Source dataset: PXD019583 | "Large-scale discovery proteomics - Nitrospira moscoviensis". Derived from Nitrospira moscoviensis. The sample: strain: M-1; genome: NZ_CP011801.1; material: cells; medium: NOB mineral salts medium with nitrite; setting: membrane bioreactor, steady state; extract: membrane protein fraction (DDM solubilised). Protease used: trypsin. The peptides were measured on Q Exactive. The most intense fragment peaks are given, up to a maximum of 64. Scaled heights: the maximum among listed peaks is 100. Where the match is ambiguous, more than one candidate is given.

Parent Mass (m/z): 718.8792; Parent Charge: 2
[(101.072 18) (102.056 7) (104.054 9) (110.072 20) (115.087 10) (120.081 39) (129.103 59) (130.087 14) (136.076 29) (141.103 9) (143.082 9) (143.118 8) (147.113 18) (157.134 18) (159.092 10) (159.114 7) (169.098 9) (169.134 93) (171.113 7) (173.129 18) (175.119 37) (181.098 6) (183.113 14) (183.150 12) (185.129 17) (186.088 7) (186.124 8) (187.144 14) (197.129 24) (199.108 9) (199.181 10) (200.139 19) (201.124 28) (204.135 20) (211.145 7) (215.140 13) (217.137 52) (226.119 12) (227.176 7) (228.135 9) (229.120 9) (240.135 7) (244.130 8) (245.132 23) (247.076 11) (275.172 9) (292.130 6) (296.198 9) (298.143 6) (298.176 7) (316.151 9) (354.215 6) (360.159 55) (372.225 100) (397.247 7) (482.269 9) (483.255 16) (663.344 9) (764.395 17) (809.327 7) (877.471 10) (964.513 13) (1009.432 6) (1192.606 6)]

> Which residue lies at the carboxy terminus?
Lysine, i.e. K.

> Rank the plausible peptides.
LMDLSLTYQPAGK
Confidence: secure
Close rivals: none

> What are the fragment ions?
{"372.225": "y4", "129.103": "y1-H2O", "360.159": "b3", "217.137": "a2", "136.076": "imm(Y)", "245.132": "b2", "204.135": "y2", "101.072": "imm(Q)", "147.113": "y1", "764.395": "y7", "483.255": "y5-NH3", "130.087": "y1-NH3", "964.513": "y9", "226.119": "internal-PAG", "104.054": "imm(M)", "316.151": "internal-DLS", "275.172": "y3", "663.344": "y6", "186.124": "y2-H2O", "298.143": "internal-DLS-H2O", "354.215": "y4-H2O"}

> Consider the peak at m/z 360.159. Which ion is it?
The signal at m/z 360.159 is annotated b3: the first 3 residues (LMD), charge 1+.

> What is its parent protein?
TonB-dependent receptor (NITMOv2_1614, A0A0K2GAR6), residues 656 to 668.

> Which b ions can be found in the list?
b2 and b3.